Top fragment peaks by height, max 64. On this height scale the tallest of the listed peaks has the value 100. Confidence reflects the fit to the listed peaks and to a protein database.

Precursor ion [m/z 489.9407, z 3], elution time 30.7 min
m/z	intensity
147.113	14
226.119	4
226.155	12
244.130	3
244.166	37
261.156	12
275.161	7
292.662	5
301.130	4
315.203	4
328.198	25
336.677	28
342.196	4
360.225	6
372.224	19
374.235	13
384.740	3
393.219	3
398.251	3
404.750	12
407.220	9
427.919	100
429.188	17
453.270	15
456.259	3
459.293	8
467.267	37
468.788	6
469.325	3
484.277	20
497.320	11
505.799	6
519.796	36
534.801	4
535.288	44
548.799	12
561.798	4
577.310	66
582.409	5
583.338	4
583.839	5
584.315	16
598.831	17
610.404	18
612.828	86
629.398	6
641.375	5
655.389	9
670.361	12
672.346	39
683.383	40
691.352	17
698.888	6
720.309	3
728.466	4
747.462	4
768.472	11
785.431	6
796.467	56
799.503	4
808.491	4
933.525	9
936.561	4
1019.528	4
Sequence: ADIRQVIHYGAPK 99%
Mods: none
Elemental formula: C66H106N20O18
Theoretical neutral mass: 1466.7994 Da
Matched intensity: 70%
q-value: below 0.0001
Protein: Bifunctional 3'-5' exonuclease/ATP-dependent helicase WRN (WRN, Q14191)
Protein positions: 831-843
Precursor neutral mass: 1466.800 Da
Residues whose order the peaks leave open: I3-R4
Peak assignments:
147.113,y1
244.166,y2
315.203,y3
372.224,y4
535.288,y5
672.346,y6
336.677,y6++
785.431,y7
393.219,y7++
641.375,y11++
427.919,y11+++
698.888,y12++
456.259,b4
584.315,b5
292.662,b5++
683.383,b6
342.196,b6++
796.467,b7
933.525,b8
467.267,b8++
548.799,b9++
577.310,b10++
612.828,b11++
226.155,y2-H2O
655.389,a6
768.472,a7
226.119,GAP internal
301.130,HY internal
398.251,IRQ internal
429.188,HYGA internal
497.320,IRQV internal

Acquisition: Species listed for the study: Homo sapiens and Mus musculus. Protease: trypsin. Instrument used: Orbitrap Fusion Lumos. Fragmentation used: HCD.